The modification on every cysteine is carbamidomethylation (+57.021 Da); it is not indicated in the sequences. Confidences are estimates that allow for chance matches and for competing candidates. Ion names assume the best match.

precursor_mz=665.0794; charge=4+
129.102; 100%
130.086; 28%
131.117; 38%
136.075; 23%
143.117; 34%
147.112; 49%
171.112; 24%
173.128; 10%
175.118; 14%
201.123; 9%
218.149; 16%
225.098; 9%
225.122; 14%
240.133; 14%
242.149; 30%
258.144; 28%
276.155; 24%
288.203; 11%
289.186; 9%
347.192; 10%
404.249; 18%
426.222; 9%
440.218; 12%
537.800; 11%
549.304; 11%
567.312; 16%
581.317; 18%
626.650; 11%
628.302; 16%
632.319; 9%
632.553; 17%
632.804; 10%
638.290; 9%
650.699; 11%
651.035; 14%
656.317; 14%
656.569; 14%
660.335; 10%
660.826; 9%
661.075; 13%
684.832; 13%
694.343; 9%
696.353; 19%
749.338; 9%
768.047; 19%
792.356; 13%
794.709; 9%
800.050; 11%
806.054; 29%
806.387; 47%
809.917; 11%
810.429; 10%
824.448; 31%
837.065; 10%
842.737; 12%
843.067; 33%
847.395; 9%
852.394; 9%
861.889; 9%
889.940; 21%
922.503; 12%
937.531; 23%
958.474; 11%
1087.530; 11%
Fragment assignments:
129.102,y_1-H2O
130.086,y_1-NH3
136.075,Imm-Y
147.112,y_1
225.098,int. SH
225.122,b_2-NH3
242.149,b_2
258.144,y_2-H2O
276.155,y_2
404.249,y_3
440.218,b_7++
537.800,y_8++
549.304,y_4-H2O
567.312,y_4
581.317,y_9++
660.826,p-NH3++++
661.075,p-NH3++++ isotope
696.353,y_5
792.356,b_13++
806.054,y_19+++
806.387,y_19+++ isotope
809.917,y_13++
824.448,y_6
889.940,y_14++
937.531,y_7
958.474,y_15++
Possible sequences:
- LQDKQEHCSQLESHLKEYKEK (99%)
Formula: C113H181N33O39S; Calculated mass: 2656.2915 Da; Precursor error: -1.1 ppm; Bond coverage: 13 of 20; Measured neutral mass: 2656.288 Da; Residues whose order the peaks leave open: L1-Q2, D3-E6, S9-E12

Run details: Sample source (organism): Homo sapiens. Recorded for this sample: clinical group: histologically normal; time: fetal; material: heart; extract: basic reversed-phase peptide fractionation; method: basic reversed-phase fractionation, LTQ Orbitrap Elite; fraction: 28. Protein cleavage by trypsin. Peptide fragmentation: HCD.